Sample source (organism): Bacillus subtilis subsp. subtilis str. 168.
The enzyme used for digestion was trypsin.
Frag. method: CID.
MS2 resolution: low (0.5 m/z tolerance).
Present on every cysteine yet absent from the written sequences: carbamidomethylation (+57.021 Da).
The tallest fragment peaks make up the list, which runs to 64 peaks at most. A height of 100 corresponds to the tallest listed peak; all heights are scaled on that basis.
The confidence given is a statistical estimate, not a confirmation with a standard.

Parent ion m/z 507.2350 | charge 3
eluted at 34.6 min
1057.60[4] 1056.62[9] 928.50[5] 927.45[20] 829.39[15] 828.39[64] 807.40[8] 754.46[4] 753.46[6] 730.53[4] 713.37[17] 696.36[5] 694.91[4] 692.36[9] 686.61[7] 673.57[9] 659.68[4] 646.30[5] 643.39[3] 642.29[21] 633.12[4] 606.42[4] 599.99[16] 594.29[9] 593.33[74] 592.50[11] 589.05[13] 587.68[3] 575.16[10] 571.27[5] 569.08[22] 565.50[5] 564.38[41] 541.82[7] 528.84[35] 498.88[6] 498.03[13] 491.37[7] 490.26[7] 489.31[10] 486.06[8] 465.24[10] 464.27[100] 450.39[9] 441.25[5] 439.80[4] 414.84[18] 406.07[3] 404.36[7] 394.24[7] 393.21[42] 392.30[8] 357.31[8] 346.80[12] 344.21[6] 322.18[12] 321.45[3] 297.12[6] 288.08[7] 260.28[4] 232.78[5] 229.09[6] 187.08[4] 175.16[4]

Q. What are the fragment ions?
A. 175.16: y1; 229.09: b2; 232.78: y4²⁺; 297.12: y5²⁺; 322.18: y2; 344.21: b3; 346.80: y6²⁺; 357.31: b7²⁺; 393.21: y3; 394.24: y3 iso1; 404.36: y7²⁺; 414.84: b8²⁺; 439.80: y8²⁺; 464.27: y4; 465.24: y4 iso1; 528.84: b10²⁺; 564.38: b11²⁺; 571.27: b5; 589.05: y11²⁺; 593.33: y5; 594.29: y5 iso1; 599.99: b12²⁺; 642.29: b6; 643.39: b6 iso1; 646.30: y12²⁺; 673.57: b13²⁺; 692.36: y6; 694.91: y13²⁺; 696.36: b7-NH3; 713.37: b7; 807.40: y7; 828.39: b8; 829.39: b8 iso1; 927.45: b9; 928.50: b9 iso1; 1056.62: b10; 1057.60: b10 iso1

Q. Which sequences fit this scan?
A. MPDLNAADVEAAM[+15.9949]R
Probability correct: 99%
Could also be: -

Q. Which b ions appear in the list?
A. b2, b3, b5, b6, b7, b8, b9, b10, b11, b12 and b13.

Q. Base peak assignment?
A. The peak at m/z 464.27 belongs to y4, i.e. the last 4 residues (AAMR), charge 1+.

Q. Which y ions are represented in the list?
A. y1, y2, y3, y4, y5, y6, y7, y8, y11, y12 and y13.

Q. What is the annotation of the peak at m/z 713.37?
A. The peak at m/z 713.37 is the ion b7, which here means the first 7 residues (MPDLNAA), charge 1+.